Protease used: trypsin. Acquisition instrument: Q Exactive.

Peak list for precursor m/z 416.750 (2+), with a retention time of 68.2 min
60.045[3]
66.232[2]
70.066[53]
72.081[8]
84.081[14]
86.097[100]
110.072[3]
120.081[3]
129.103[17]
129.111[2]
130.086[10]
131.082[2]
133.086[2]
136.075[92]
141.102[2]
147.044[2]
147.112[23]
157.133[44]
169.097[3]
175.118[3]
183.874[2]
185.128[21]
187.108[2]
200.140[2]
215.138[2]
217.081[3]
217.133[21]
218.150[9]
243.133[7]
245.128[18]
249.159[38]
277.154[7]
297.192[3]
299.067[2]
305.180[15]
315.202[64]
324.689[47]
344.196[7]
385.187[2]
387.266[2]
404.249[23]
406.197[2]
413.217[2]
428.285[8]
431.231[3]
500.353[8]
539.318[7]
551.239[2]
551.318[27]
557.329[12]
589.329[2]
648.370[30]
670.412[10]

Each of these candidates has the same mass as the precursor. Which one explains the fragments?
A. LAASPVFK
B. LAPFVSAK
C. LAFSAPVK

The answer is B, LAPFVSAK. Number of matched b and y ions: 5 for A, 8 for B and 4 for C.

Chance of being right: 99%
Identified fragments: 60.045 immonium S, 70.066 immonium P, 72.081 immonium V, 84.081 immonium K-NH3, 86.097 immonium L/I, 120.081 immonium F, 129.103 y1-H2O, 130.086 y1-NH3, 141.102 internal AP-CO, 147.112 y1, 157.133 a2, 169.097 internal AP, 185.128 b2, 187.108 internal VS, 200.140 y2-H2O, 217.133 internal PF-CO, 218.150 y2, 245.128 internal PF, 305.180 y3, 324.689 y6(2+), 344.196 internal PFV, 404.249 y4, 431.231 internal PFVS, 551.318 y5, 648.370 y6
Another precursor seems to contribute: YLEIPAK, 2+, precursor 417.24. Ions: 277.154 b2, 315.202 y3, 406.197 b3, 428.285 y4, 557.329 y5, 670.412 y6